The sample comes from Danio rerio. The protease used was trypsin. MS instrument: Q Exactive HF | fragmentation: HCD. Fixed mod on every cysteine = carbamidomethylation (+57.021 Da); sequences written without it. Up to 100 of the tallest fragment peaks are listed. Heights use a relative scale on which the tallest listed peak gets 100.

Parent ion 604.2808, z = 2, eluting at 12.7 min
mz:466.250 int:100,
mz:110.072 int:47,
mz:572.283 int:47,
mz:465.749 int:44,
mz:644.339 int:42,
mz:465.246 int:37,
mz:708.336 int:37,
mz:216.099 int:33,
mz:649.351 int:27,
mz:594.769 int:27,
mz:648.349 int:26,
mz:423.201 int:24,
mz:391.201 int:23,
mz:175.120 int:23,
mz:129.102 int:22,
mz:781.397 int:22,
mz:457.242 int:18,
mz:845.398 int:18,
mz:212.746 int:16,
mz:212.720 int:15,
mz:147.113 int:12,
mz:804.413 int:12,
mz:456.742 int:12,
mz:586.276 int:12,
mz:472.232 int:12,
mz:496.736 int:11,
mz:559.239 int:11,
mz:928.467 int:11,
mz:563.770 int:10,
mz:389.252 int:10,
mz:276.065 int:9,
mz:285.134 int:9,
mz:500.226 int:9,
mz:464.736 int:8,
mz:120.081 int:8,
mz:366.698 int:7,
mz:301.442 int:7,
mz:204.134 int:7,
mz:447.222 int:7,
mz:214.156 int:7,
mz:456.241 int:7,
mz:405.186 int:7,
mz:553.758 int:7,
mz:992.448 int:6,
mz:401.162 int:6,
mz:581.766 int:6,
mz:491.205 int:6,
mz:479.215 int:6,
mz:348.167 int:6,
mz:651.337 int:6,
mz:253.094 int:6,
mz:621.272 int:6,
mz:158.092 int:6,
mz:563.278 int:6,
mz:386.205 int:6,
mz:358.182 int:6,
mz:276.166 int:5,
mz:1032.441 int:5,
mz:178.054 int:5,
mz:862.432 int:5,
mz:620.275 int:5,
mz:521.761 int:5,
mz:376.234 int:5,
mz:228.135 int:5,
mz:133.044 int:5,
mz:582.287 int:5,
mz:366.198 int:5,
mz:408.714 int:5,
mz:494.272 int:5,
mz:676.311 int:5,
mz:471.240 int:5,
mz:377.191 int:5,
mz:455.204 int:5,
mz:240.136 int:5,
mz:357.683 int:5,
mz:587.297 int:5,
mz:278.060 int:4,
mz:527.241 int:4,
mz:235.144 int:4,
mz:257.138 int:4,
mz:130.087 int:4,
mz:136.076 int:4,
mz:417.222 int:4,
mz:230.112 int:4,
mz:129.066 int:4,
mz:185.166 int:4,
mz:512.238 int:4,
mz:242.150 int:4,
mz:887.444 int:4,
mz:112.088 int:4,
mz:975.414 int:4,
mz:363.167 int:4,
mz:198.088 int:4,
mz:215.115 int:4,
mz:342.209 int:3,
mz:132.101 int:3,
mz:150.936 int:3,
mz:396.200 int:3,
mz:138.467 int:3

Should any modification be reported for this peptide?
Yes, oxidation on M6.

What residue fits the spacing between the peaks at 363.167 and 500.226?
Peak-to-peak difference 137.059; matches histidine (H), residue mass 137.059.

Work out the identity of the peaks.
175.120 is y1; 276.166 is y2; 389.252 is y3; 708.336 is y6; 845.398 is y7; 423.201 is y7++; 496.736 is y8++; 553.758 is y9++; 216.099 is b2; 363.167 is b3; 500.226 is b4; 158.092 is y1-NH3; 644.339 is y6-CH4SO; 781.397 is y7-CH4SO; 391.201 is y7-CH4SO++; 928.467 is y8-CH4SO; 464.736 is y8-CH4SO++; 521.761 is y9-CH4SO++; 198.088 is b2-H2O; 472.232 is a4; 572.283 is precursor-CH4SO++; 110.072 is Imm-H; 112.088 is Imm-R-NH3; 120.081 is Imm-F

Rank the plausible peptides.
TNFHGM(ox)DLTR [99%]